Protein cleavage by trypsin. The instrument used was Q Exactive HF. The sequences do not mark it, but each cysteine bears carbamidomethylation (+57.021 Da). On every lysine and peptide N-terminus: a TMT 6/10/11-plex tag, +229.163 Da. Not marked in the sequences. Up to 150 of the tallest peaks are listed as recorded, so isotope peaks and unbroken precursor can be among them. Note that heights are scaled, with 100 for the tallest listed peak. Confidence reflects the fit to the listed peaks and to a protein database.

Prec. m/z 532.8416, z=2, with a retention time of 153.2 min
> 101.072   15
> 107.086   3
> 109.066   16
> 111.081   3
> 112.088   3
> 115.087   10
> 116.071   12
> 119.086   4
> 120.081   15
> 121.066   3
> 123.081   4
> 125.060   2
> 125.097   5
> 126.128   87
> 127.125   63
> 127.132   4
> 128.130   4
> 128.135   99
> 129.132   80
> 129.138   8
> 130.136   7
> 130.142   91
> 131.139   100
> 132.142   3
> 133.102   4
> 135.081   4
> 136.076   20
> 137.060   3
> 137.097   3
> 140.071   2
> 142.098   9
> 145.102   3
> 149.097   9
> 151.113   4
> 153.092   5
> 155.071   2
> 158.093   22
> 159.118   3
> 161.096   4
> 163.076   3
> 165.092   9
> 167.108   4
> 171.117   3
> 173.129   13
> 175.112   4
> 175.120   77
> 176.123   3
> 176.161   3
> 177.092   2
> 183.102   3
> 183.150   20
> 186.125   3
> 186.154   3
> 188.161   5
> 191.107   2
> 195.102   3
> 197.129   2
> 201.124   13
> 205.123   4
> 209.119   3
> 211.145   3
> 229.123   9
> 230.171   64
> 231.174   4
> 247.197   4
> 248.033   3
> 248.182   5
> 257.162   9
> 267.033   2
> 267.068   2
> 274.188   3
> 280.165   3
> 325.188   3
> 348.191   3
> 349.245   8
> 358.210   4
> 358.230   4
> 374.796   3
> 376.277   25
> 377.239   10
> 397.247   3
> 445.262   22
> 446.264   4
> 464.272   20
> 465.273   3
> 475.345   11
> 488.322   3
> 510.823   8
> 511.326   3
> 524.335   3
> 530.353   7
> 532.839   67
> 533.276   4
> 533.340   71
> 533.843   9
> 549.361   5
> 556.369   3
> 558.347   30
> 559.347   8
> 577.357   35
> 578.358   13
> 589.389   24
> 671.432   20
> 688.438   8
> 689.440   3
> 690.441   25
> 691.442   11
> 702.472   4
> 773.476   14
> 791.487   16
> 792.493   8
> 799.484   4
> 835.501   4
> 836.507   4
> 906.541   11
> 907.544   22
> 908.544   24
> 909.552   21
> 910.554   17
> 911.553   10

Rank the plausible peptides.
1) FSILTVR	0.98

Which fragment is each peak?
175.12 [y1], 274.19 [y2], 488.32 [y4], 688.44 [y6], 377.24 [b1], 464.27 [b2], 577.36 [b3], 690.44 [b4], 791.49 [b5], 158.09 [y1-NH3], 257.16 [y2-NH3], 358.21 [y3-NH3], 773.48 [b5-H2O], 349.25 [a1], 549.36 [a3], 532.84 [p(2+)], 112.09 [imm R-NH3], 120.08 [imm F], 230.17 [cleaved tag], 126.13 [reporter], 127.13 [reporter], 127.13 [reporter], 128.13 [reporter], 128.14 [reporter], 129.13 [reporter], 129.14 [reporter], 130.14 [reporter], 130.14 [reporter], 131.14 [reporter], 132.14 [reporter M+1], 176.12 [y1 M+1], 231.17 [cleaved tag M+1], 465.27 [b2 M+1], 533.34 [p(2+) M+1], 533.84 [p(2+) M+2], 578.36 [b3 M+1], 689.44 [y6 M+1], 691.44 [b4 M+1], 792.49 [b5 M+1]

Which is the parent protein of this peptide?
Chymotrypsinogen B (P00767, Bos taurus), residues 94 to 100.

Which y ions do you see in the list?
y1, y2, y4 and y6.